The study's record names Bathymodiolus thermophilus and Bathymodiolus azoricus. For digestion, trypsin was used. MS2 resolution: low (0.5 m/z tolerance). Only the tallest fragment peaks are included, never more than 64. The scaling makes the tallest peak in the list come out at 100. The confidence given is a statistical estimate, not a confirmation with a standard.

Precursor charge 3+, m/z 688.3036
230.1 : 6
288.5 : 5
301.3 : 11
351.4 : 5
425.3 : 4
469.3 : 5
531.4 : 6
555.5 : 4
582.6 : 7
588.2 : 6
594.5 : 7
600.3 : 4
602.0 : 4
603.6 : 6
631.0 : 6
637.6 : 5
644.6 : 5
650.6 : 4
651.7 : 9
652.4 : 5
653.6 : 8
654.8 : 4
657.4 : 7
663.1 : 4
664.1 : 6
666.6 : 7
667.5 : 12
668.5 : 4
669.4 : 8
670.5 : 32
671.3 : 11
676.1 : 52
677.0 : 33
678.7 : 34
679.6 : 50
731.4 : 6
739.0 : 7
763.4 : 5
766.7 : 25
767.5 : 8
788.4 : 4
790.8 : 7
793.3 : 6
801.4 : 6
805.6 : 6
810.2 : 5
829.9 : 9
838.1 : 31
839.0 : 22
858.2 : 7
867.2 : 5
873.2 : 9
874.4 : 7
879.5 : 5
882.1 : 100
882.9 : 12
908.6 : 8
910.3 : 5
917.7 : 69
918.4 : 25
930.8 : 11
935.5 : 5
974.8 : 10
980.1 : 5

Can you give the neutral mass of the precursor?
By the relation M = (m/z − 1.00728) × 3, M is 2061.889 Da.

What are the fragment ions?
| m/z | ion |
|---|---|
| 801.4 | y7 |
| 651.7 | y13 2+ |
| 766.7 | y16 2+ +GTA |
| 838.1 | y18 2+ +GS |
| 882.1 | y19 2+ +S |
| 917.7 | y20 2+ +A |
| 974.8 | y21 2+ +D |
| 230.1 | b2 +ND |
| 301.3 | b3 +A |
| 531.4 | b12 2+ |
| 908.6 | y20-H2O 2+ |

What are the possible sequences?
NDASGSGTADGKGSGSYDAFAK (0.99)

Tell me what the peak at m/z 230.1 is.
At m/z 230.1 the ion is b2, which denotes the first 2 residues (ND), charge 1+.

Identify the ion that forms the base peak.
That's y19 2+ at m/z 882.1, in other words the last 19 residues (SGSGTADGKGSGSYDAFAK), charge 2+.

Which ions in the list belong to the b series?
b2, b3 and b12.

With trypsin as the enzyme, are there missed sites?
Number missed: 1, directly after K12.